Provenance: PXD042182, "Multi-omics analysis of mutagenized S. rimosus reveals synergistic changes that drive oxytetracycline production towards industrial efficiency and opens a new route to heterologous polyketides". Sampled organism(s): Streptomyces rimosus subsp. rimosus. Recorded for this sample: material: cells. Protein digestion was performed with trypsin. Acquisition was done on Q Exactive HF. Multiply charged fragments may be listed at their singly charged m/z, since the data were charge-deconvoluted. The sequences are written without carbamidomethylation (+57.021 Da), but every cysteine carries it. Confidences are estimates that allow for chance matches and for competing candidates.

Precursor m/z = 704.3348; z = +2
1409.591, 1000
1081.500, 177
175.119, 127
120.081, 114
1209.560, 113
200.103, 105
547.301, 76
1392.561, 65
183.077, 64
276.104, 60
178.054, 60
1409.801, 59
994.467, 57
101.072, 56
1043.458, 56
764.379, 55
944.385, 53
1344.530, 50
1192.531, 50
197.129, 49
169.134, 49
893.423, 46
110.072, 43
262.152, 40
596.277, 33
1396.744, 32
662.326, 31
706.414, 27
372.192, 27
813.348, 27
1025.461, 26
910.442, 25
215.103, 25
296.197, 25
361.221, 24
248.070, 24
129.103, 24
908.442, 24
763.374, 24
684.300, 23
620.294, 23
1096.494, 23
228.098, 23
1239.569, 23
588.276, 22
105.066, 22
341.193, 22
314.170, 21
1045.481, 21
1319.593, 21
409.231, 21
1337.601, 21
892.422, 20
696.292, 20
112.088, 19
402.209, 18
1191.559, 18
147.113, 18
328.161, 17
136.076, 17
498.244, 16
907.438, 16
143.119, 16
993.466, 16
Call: AQQSTETDWVSR
P(correct): 90%
Other contenders: none found
Elemental formula: C58H90N18O23 | Share of listed intensity explained: 18% | Bonds covered: 10 of 11 | Stretches of unproven order: A1-Q2
Identified fragments:
mz,ion
101.072,imm(Q)
112.088,imm(R-NH3)
175.119,y(1)
183.077,b(2)-NH3
200.103,b(2)
262.152,y(2)
328.161,b(3)
361.221,y(3)
547.301,y(4)
662.326,y(5)
763.374,y(6)
892.422,y(7)
993.466,y(8)
1319.593,y(11)-NH3